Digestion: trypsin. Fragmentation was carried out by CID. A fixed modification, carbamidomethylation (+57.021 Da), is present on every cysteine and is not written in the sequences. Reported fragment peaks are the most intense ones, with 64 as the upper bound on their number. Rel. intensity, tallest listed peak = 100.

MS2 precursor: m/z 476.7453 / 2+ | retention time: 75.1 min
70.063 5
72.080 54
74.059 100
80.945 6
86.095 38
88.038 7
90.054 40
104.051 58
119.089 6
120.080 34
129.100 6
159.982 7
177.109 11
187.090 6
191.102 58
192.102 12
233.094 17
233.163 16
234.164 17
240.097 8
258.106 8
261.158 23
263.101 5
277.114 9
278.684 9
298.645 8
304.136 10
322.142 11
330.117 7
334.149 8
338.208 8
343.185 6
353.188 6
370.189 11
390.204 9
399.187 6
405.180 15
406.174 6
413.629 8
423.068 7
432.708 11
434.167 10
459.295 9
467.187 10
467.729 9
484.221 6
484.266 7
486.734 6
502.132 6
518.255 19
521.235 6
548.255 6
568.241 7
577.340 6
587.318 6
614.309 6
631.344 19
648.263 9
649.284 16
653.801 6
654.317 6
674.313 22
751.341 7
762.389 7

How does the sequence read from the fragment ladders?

The precursor ion at m/z 476.7453 carries charge 2+, so its neutral mass is 951.476 Da.

y-ion ladder, read starting at the C-terminus, from H2O plus a proton (19.018):
y1 90.054: +71.036 = A
y2 191.102: +101.048 = T
y3 322.142: +131.040 = M
From the last y ion up to MH+: 630.34 = a gap, not read here

b ions: N-terminus first, starting mass one proton (1.007):
b2 261.158: +260.151 = a gap that fits F + L/I (order open)
b3 390.204: +129.046 = E
b4 518.255: +128.051 = Q
b5 631.344: +113.089 = L/I
b6 762.389: +131.045 = M
Taking water and the last b ion from MH+ leaves 172.08 = a gap that fits A + T (order open)

Reading, N- to C-terminus: (260.151 Da)EQLMTA (unresolved stretches are given as masses). Mass does not tell L from I, so L stands for either.

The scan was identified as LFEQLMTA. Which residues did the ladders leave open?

LF accounts for the 260.151 gap (calc. 260.152).
Total: 951.474 Da calculated, 951.476 Da from the precursor.

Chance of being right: 0.98
Matched peaks:
ion	m/z
immonium T	74.059
y2	191.102
immonium M	104.051
y1	90.054
immonium L/I	86.095
immonium F	120.080
b2	261.158
y6-H2O	674.313
b5	631.344
b4	518.255
int MT	233.094
a2	233.163
y3	322.142
y3-H2O	304.136
b3	390.204
int EQ	258.106
int EQ-H2O	240.097
b6	762.389
b5-NH3	614.309